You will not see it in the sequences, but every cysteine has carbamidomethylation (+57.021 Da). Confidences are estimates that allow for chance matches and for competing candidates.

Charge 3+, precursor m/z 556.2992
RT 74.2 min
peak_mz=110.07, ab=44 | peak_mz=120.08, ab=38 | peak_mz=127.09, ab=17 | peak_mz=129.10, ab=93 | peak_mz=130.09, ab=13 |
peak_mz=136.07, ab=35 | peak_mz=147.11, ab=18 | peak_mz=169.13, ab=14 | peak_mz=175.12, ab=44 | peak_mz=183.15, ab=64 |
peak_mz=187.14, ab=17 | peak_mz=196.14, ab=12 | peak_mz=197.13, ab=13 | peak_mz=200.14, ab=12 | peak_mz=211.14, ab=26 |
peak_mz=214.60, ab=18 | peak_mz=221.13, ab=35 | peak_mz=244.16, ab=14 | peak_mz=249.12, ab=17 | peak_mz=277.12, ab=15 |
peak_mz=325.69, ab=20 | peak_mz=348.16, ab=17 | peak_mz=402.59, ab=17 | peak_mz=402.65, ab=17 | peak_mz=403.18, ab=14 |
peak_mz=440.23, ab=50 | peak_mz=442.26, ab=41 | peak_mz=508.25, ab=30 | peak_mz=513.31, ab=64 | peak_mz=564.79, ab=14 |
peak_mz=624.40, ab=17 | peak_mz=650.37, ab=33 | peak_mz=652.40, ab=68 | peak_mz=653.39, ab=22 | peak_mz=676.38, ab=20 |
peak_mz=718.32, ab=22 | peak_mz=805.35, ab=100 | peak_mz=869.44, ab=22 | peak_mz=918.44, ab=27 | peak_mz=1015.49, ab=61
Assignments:
805.35 → y6
652.40 → b6
1015.49 → y8
440.23 → y3
175.12 → y1
110.07 → H immonium
442.26 → b4
136.07 → Y immonium
508.25 → y8²⁺
918.44 → y7
211.14 → b2-NH3
718.32 → y5
624.40 → a6
403.18 → y6²⁺
169.13 → int VP-CO
564.79 → y9²⁺
197.13 → int VP
Candidate: KVDVPLPISYDHQR (confident)
Elemental formula: C75H119N21O22; Precursor error: -4.8 ppm; Share of listed intensity explained: 50%; Bonds covered: 8 of 13; Precursor neutral mass: 1665.876 Da

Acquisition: The analysed material came from Sus scrofa domesticus. Proteins were subjected to digestion with trypsin. Fragmentation was carried out by HCD, with Q Exactive HF as the instrument.